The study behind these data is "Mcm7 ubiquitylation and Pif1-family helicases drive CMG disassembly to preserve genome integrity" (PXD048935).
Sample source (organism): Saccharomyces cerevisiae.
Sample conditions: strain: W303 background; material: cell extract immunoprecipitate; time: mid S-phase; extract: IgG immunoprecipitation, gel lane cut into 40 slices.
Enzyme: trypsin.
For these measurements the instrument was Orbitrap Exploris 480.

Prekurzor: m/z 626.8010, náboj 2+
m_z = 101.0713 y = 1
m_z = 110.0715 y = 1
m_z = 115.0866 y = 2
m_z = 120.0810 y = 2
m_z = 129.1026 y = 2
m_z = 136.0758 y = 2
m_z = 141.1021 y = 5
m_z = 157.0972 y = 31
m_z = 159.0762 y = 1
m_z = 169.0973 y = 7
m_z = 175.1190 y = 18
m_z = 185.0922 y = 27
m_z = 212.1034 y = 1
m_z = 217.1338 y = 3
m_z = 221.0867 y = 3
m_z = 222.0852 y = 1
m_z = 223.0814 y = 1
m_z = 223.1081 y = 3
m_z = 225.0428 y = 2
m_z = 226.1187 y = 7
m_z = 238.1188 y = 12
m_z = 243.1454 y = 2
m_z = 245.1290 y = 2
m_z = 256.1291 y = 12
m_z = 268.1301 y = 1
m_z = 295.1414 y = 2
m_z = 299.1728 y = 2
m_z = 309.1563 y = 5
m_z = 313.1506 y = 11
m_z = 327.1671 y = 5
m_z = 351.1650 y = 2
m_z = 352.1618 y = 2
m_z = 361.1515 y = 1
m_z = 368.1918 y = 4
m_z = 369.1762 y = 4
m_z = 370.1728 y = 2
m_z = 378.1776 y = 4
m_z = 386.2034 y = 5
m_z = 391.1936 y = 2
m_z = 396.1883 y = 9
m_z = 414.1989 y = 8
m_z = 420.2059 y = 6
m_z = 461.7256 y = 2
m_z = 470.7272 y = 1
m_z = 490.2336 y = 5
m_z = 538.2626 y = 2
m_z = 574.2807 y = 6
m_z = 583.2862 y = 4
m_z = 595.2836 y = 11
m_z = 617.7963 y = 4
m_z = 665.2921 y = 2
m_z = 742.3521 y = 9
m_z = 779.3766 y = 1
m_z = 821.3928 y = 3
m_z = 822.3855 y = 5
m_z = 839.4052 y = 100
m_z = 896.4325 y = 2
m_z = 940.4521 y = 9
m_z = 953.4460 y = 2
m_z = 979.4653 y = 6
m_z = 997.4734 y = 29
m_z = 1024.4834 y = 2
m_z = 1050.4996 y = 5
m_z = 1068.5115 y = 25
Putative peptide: SPAGTPFGFTDR (prob. 99%)
Modified residues: none | Calculated mass: 1251.5884 Da | Error: -0.8 ppm | Cleavages seen: 10 of 11 | Organism: Saccharomyces cerevisiae | Observed mass: 1251.587 Da | Stretches of unproven order: T10-D11
Marked peaks: 120.0810 [imm F] | 141.1021 [int. PA-CO] | 157.0972 [a2] | 159.0762 [int. GT] | 169.0973 [int. PA] | 175.1190 [y1] | 185.0922 [b2] | 217.1338 [int. PF-CO] | 226.1187 [int. PAG] | 238.1188 [b3-H2O] | 245.1290 [int. PF] | 256.1291 [b3] | 295.1414 [b4-H2O] | 313.1506 [b4] | 327.1671 [int. PAGT] | 386.2034 [a5] | 391.1936 [y3] | 396.1883 [b5-H2O] | 414.1989 [b5] | 420.2059 [y7(2+)] | 461.7256 [y8-H2O(2+)] | 470.7272 [y8(2+)] | 490.2336 [y9-H2O(2+)] | 538.2626 [y4] | 574.2807 [y11-H2O(2+)] | 583.2862 [y11(2+)] | 595.2836 [y5] | 617.7963 [precursor-H2O(2+)] | 665.2921 [int. PFGFTD] | 742.3521 [y6] | 821.3928 [y7-H2O] | 822.3855 [y7-NH3] | 839.4052 [y7] | 940.4521 [y8] | 979.4653 [y9-H2O] | 997.4734 [y9] | 1050.4996 [y10-H2O] | 1068.5115 [y10]